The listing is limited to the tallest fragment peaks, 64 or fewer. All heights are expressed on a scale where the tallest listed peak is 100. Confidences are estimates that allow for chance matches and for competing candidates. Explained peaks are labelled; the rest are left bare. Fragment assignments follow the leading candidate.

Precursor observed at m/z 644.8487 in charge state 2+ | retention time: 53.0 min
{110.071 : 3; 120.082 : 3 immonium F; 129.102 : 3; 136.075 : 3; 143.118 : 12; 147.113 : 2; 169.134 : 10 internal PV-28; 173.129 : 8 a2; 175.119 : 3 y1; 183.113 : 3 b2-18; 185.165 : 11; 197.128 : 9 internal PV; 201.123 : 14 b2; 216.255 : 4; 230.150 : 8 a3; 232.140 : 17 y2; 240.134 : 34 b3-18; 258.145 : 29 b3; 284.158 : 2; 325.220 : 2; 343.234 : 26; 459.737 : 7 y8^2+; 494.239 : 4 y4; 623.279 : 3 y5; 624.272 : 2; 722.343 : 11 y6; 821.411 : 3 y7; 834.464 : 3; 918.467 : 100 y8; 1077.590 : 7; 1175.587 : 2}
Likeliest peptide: ISGIPVVEFDGR, probability 0.99
Modifications: none; Elemental formula: C58H93N15O18; Monoisotopic mass: 1287.6823 Da; Matched intensity: 76%; Cleavages seen: 9 of 11; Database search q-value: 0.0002; Observed mass: 1287.683 Da; Order not fixed by the main ion series: I1-S2, F9-D10

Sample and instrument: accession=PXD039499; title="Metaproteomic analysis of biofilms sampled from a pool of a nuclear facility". The protease used was trypsin. Instrument = Q Exactive HF.